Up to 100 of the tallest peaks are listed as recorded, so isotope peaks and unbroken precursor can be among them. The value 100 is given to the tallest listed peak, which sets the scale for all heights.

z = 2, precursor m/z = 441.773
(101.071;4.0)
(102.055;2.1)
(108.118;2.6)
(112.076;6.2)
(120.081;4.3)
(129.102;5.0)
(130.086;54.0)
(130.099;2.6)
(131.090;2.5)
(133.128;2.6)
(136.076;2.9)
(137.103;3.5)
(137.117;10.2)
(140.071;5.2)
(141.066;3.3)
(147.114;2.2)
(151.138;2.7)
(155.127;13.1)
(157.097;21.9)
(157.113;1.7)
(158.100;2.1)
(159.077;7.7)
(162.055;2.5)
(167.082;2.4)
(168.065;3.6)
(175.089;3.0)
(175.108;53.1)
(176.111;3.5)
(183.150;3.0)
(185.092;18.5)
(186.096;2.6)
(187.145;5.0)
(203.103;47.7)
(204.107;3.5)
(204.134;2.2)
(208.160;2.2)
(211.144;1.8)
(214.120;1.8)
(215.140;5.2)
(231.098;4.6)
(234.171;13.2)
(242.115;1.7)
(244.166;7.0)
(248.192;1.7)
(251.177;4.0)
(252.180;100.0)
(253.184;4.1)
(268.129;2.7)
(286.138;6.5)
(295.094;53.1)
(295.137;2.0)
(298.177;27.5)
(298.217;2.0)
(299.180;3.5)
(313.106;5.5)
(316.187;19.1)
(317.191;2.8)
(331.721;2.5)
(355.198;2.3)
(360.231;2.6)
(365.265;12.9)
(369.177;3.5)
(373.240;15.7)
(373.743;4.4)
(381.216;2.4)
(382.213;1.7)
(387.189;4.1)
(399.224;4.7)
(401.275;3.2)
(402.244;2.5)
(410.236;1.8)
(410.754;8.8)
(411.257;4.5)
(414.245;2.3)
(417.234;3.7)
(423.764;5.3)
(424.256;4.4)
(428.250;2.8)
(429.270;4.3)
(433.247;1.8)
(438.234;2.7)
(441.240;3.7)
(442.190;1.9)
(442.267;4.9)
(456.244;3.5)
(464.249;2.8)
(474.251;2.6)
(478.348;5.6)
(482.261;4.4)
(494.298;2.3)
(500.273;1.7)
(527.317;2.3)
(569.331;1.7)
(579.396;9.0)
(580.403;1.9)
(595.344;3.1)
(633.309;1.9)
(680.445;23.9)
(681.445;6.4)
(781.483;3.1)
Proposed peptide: TTTTIIPK[Label:13C(6)15N(2)]
Confidence: 0.99
Not ruled out: none close
Mods: a heavy SILAC label on K8; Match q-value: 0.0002; Protein: RNA exonuclease 1 homolog (REXO1, Q8N1G1); Protein positions: 782-789; Species: Homo sapiens
Fragment assignments: 137.117: y1-H2O | 155.127: y1 | 175.108: a2 | 176.111: a2 isotope | 183.150: int IP-CO | 185.092: b2-H2O | 186.096: b2-H2O isotope | 187.145: int TI-CO | 203.103: b2 | 204.107: b2 isotope | 211.144: int IP | 215.140: int TI | 234.171: y2-H2O | 252.180: y2 | 253.184: y2 isotope | 286.138: b3-H2O | 298.177: int TTI-H2O | 299.180: int TTI-H2O isotope | 316.187: int TTI | 317.191: int TTI isotope | 331.721: y6-H2O++ | 365.265: y3 | 387.189: b4-H2O | 417.234: int TTTI | 429.270: int TTII | 478.348: y4 | 500.273: b5-H2O | 579.396: y5 | 580.403: y5 isotope | 680.445: y6 | 681.445: y6 isotope

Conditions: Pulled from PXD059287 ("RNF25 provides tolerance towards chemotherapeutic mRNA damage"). The sample was prepared from Homo sapiens. Experimental condition: strain: HAP1; material: cells; dose: 5 µM; time: 4 hours; extract: diGly (ubiquitin remnant) peptide enrichment. The digesting enzyme was trypsin. Precursors were fragmented using HCD; instrument: Q Exactive Plus.